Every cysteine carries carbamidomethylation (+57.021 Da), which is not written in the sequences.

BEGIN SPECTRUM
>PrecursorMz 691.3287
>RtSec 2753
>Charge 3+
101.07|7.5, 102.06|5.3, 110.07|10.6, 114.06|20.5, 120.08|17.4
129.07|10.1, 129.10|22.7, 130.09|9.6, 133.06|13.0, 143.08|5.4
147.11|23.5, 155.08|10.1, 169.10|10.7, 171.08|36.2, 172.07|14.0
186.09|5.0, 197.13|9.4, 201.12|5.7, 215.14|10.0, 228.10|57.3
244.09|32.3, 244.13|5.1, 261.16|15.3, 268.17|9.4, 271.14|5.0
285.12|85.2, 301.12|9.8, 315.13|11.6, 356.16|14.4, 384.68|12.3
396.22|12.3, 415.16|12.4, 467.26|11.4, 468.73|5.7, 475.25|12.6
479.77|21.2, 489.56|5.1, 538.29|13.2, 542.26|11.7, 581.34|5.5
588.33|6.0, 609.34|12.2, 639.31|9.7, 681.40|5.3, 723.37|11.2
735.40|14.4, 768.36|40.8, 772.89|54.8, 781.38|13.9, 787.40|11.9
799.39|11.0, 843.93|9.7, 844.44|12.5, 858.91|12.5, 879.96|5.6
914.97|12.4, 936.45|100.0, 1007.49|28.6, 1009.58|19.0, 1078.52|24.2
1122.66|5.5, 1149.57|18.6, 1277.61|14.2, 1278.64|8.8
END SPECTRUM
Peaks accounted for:
- y4, 542.26
- y6, 768.36
- y6++, 384.68
- y8, 936.45
- y8++, 468.73
- y9, 1007.49
- y10, 1078.52
- y11, 1149.57
- y13, 1277.61
- y13++, 639.31
- y16++, 772.89
- y18++, 858.91
- b1, 114.06
- b2, 171.08
- b3, 228.10
- b4, 285.12
- b5, 356.16
- a2, 143.08
- internal GA-CO, 101.07
- internal GA, 129.07
- internal PG, 155.08
- internal AP, 169.10
- internal GGG, 172.07
- internal GGA, 186.09
- internal AGD, 244.09
- internal PGL, 268.17
- internal GAAA, 271.14
- internal GAGD, 301.12
- internal PGLGA, 396.22
- internal PGLGAA, 467.26
- Imm-E, 102.06
- Imm-H, 110.07
Proposed peptide: [+42.0106]-AGGGAGDPGLGAAAAPAPETREH
P(correct): 99%
Alternative assignments: none
PTMs: acetylation on the N-terminus; Chemical formula: C86H134N28O32; Monoisotopic mass: 2070.9719 Da; Mass error: -3.7 ppm; Observed mass: 2070.964 Da; Order not shown by the fragments: G6-D7, P8-L10, G11-A12, P16-A17, P18-E19, T20-H23

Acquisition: Sampled organism(s): Homo sapiens. Sample details: method: Q Exactive, LC-MS/MS. Fragmentation = HCD.